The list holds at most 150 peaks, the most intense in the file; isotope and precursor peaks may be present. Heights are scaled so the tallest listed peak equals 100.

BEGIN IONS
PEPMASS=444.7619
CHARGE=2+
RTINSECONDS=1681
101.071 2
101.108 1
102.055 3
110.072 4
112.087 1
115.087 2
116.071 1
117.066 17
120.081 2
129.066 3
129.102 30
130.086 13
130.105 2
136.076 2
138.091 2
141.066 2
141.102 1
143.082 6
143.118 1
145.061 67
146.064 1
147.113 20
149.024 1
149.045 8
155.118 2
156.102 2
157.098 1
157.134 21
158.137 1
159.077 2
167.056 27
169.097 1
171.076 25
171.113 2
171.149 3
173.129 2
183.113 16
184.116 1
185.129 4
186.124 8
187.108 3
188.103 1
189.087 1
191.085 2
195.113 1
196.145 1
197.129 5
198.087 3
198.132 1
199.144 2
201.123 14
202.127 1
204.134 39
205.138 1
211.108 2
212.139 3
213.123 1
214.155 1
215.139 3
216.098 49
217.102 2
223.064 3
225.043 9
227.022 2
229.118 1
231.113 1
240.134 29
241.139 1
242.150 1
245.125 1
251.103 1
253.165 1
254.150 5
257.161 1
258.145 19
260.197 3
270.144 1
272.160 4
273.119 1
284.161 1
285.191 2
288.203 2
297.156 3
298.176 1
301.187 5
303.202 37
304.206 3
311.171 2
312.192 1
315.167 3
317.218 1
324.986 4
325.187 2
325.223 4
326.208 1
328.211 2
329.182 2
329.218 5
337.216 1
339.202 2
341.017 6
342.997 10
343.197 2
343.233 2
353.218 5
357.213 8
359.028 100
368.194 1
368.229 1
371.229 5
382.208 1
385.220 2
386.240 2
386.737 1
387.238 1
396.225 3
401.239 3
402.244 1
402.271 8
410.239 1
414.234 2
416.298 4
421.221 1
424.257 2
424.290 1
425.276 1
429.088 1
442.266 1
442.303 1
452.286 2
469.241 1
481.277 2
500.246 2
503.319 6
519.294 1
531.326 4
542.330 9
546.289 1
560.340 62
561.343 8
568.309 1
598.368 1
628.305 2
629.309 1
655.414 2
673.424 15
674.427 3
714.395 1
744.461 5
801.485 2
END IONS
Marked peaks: 101.071: internal GA-CO; 101.108: imm K; 117.066: a2; 129.066: internal GA; 129.102: y1-H2O; 130.086: y1-NH3; 130.105: y1-H2O+i; 141.066: internal GT-H2O; 143.118: internal IG-CO; 145.061: b2; 146.064: b2+i; 147.113: y1; 157.098: internal VG; 157.134: internal AI-CO; 158.137: internal AI-CO+i; 159.077: internal GT; 171.113: internal IG; 171.149: internal VV-CO; 173.129: internal TV-CO; 183.113: internal TV-H2O; 184.116: internal TV-H2O+i; 185.129: internal AI; 186.124: y2-H2O; 187.108: y2-NH3; 188.103: a3; 198.087: b3-H2O; 199.144: internal VV; 201.123: internal TV; 202.127: internal TV+i; 204.134: y2; 205.138: y2+i; 216.098: b3; 217.102: b3+i; 240.134: internal GTV-H2O; 241.139: internal GTV-H2O+i; 242.150: internal GAI; 258.145: internal GTV; 272.160: y6-NH3(2+); 285.191: y3-H2O; 301.187: a4; 303.202: y3; 304.206: y3+i; 311.171: b4-H2O; 328.211: y7-H2O(2+); 329.182: b4; 337.216: y7(2+); 343.197: internal AIGT; 357.213: internal GTVV; 368.194: b5-H2O; 371.229: internal IGTV; 402.271: y4; 469.241: b6-H2O; 503.319: y5; 542.330: y6-H2O; 560.340: y6; 561.343: y6+i; 568.309: b7-H2O; 655.414: y7-H2O; 673.424: y7; 674.427: y7+i; 744.461: y8; 801.485: y9
Candidate peptides:
- SGAIGTVVGK: very strong
Modifications: none | Formula: C38H69N11O13 | Theoretical neutral mass: 887.5076 Da | Precursor mass error: +1.8 ppm | Explained intensity: 63% | Cleavages seen: 9 of 9 | Source protein: Gasdermin-E (Gsdme, Q9Z2D3) | Neutral mass: 887.509 Da | Order not shown by the fragments: none

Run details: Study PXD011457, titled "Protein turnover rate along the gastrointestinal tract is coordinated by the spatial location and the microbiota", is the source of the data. The sample under study is from Mus musculus. Recorded for this sample: fraction: SAX fraction pH 11. The sample was digested using trypsin. Method used for fragmentation: HCD.